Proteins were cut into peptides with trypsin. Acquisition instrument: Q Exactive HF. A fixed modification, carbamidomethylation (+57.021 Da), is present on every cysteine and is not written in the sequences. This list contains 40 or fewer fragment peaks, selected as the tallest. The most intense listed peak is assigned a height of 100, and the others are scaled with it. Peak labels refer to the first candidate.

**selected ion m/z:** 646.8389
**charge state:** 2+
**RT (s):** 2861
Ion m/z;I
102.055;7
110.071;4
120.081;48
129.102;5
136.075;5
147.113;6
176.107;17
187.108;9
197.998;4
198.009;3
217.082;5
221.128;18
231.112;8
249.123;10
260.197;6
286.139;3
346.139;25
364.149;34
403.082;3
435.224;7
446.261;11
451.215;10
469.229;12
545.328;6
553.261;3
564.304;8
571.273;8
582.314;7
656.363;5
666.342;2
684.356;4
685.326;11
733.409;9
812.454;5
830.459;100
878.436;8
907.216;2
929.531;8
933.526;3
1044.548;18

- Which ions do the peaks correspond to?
  147.113 (y(1)) | 260.197 (y(2)) | 446.261 (y(4)) | 545.328 (y(5)) | 733.409 (y(7)) | 830.459 (y(8)) | 929.531 (y(9)) | 1044.548 (y(10)) | 249.123 (b(2)) | 364.149 (b(3)) | 129.102 (y(1)-H2O) | 812.454 (y(8)-H2O) | 564.304 (y(11)-H2O++) | 231.112 (b(2)-H2O) | 346.139 (b(3)-H2O) | 221.128 (a(2)) | 217.082 (int TD) | 286.139 (int PST) | 571.273 (int PSTVGE) | 102.055 (imm E) | 120.081 (imm F)

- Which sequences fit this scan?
  FTDVPSTVGELK
Probability correct: 0.99
Competing matches: none in contention

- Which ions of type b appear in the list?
  b2 and b3.